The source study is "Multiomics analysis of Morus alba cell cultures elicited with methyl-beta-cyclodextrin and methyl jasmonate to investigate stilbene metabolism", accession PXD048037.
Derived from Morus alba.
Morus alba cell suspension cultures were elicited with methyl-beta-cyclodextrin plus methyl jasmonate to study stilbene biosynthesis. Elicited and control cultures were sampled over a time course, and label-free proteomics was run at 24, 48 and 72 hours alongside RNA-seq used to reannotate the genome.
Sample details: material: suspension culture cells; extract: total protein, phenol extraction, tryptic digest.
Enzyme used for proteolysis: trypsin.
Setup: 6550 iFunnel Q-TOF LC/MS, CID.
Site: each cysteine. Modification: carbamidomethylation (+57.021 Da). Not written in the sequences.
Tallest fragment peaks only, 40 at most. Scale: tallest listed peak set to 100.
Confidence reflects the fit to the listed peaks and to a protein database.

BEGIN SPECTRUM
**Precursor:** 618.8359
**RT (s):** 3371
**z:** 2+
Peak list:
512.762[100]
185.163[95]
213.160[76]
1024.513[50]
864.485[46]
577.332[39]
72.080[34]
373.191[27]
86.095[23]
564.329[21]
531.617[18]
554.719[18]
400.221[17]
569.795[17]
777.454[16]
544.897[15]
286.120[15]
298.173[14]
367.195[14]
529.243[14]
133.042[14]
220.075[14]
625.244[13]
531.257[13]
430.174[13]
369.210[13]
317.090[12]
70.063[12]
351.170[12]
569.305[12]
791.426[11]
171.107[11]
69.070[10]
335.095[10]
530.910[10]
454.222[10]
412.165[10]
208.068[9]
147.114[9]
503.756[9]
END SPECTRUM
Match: VLCSSIPIYGK 0.65 / VICSSIPIYGK 0.30
Assignments for the first candidate:
  512.76 y9++
  185.16 a2
  213.16 b2
  1024.51 y9
  864.49 y8
  577.33 y5
  72.08 Imm-V
  373.19 b3
  86.10 Imm-L/I
  777.45 y7
  367.20 y3
  529.24 b5-H2O
  133.04 Imm-C(cam)
  70.06 Imm-P
  569.31 y10++
  147.11 y1
  503.76 y9-H2O++